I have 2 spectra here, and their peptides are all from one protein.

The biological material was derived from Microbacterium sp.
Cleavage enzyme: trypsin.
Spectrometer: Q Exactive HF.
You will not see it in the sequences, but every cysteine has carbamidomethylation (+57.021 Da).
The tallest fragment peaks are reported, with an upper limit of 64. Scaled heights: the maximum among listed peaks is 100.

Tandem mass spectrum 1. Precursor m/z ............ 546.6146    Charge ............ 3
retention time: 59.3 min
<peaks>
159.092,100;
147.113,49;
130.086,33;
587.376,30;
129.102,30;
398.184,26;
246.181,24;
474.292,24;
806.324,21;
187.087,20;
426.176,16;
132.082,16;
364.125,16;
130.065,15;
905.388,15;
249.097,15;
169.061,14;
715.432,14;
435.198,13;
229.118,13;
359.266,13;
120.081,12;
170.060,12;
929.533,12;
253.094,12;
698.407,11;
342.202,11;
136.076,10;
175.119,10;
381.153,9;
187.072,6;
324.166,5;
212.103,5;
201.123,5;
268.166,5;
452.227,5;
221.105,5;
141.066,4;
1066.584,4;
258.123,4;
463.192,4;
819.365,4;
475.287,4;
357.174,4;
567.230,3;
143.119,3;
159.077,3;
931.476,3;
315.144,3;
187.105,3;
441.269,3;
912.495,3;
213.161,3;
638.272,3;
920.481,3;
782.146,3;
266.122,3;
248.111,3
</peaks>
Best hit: EGAWQHDVQIDLVK - confident
What each peak is: {"y1-H2O+": 129.10, "y1-NH3+": 130.09, "y1+": 147.11, "a2+": 159.08, "imm. W": 159.09, "b2-H2O+": 169.06, "b2+": 187.07, "internal ID-CO": 201.12, "internal LV": 213.16, "internal ID": 229.12, "y2+": 246.18, "internal HD": 253.09, "internal AW": 258.12, "internal QH": 266.12, "internal WQ": 315.14, "internal IDL": 342.20, "internal QID": 357.17, "y3+": 359.27, "internal QHD": 381.15, "b4-H2O+": 426.18, "internal IDLV": 441.27, "y4+": 474.29, "internal WQHD": 567.23, "y5+": 587.38, "y6-NH3+": 698.41, "y6+": 715.43, "b7-H2O+": 806.32, "b8-H2O+": 905.39, "y8-NH3+": 912.50, "y8+": 929.53, "y9+": 1066.58}

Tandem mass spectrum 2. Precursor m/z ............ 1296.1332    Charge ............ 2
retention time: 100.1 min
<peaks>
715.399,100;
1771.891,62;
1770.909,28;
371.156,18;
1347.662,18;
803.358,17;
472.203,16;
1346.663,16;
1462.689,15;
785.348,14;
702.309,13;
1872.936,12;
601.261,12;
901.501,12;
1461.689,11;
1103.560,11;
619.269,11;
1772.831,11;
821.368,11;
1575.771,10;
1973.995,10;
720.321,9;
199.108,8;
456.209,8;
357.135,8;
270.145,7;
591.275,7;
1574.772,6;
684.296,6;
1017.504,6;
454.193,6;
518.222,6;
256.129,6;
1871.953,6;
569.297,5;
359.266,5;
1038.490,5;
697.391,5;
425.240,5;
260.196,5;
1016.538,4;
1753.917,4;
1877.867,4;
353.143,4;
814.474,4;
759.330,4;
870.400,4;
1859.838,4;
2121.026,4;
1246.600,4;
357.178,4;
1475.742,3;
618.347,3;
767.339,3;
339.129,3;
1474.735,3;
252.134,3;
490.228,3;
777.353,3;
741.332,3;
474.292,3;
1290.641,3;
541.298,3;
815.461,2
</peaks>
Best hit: TPASDFTTPVIDGWSDSVPGSDVLK - confident
What each peak is: {"b2+": 199.11, "b3-H2O+": 252.13, "internal PAS": 256.13, "y2+": 260.20, "b3+": 270.15, "b4+": 357.18, "y3+": 359.27, "internal PASD": 371.16, "internal PVID": 425.24, "b5-H2O+": 454.19, "internal PGSDV": 456.21, "b5+": 472.20, "y4+": 474.29, "internal PASDF": 518.22, "internal PGSDVL": 569.30, "a6+": 591.28, "b6-H2O+": 601.26, "y6+": 618.35, "b6+": 619.27, "y7-H2O+": 697.39, "b7-H2O+": 702.31, "y7+": 715.40, "b7+": 720.32, "b8-H2O+": 803.36, "y8+": 814.47, "b8+": 821.37, "y9+": 901.50, "y10+": 1016.54, "y11+": 1103.56, "y13+": 1346.66, "y13+ M+1": 1347.66, "y14+": 1461.69, "y14+ M+1": 1462.69, "y15+": 1574.77, "y15+ M+1": 1575.77, "y17+": 1770.91, "y18+": 1871.95}

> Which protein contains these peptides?
ABC transporter substrate-binding protein (MLI01_17770, A0A4Y4B843, Microbacterium maritypicum).

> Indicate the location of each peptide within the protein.
EGAWQHDVQIDLVK (216-229), TPASDFTTPVIDGWSDSVPGSDVLK (337-361).

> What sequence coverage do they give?
covered=39; length=547 residues; coverage=7%